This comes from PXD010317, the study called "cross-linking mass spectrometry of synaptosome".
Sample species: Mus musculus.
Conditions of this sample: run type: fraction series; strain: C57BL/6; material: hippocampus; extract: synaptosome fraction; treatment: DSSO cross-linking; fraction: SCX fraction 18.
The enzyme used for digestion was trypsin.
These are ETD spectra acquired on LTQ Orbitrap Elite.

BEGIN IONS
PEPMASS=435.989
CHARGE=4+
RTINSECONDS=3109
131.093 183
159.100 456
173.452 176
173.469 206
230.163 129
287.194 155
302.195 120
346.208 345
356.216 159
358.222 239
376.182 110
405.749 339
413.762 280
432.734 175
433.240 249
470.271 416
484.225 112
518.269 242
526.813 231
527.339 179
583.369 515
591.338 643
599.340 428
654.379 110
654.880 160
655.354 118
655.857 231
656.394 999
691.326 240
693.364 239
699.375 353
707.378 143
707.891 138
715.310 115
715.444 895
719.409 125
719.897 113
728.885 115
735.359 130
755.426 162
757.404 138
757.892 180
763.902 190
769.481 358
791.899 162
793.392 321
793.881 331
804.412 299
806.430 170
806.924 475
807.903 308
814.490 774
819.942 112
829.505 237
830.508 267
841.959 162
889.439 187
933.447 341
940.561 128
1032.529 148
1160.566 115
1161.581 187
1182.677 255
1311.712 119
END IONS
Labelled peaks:
131.093 → z1
287.194 → z2
346.208 → z10+++
719.409 → z15++
376.182 → c4
806.430 → c17++
Call: SEAAASATAALRSPGPRK (0.90)
Mods: none | Calculated mass: 1739.9278 Da | Share of listed intensity explained: 7% | Bonds covered: 5 of 17 | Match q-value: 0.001 | Source protein: Junction-mediating and -regulatory protein (Jmy, Q9QXM1) | Location: 82-99 | Precursor neutral mass: 1739.927 Da | Residues whose order the peaks leave open: S1-A3, A5-T8, A9-P16